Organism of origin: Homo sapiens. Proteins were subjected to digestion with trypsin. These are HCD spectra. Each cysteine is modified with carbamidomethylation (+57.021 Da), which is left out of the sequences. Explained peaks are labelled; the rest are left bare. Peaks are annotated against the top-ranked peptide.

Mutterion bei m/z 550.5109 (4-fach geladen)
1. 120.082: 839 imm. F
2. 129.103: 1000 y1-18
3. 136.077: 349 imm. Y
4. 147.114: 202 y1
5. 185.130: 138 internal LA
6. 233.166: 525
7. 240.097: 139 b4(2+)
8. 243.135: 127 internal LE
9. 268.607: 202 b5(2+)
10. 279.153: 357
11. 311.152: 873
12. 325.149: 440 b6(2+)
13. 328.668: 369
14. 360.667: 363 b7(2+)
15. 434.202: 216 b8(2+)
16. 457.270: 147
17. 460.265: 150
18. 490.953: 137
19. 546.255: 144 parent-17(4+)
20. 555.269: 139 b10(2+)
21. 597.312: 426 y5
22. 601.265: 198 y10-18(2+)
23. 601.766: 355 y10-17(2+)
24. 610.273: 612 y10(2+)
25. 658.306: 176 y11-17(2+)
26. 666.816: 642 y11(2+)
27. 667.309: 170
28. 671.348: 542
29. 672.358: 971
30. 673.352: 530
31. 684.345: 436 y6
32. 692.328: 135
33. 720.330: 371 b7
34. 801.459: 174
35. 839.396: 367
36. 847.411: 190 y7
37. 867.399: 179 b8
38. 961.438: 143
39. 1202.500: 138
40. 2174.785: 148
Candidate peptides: {"GHM(ox)HGLAFLEENYSHQNAK": 0.99}
Elemental formula: C95H139N29O30S; Monoisotopic mass: 2197.9963 Da; Share of listed intensity explained: 57%; Bonds covered: 11 of 18; Taxon: Homo sapiens; Measured neutral mass: 2198.014 Da; Order not fixed by the main ion series: G1-H4, E11-N12, H15-A18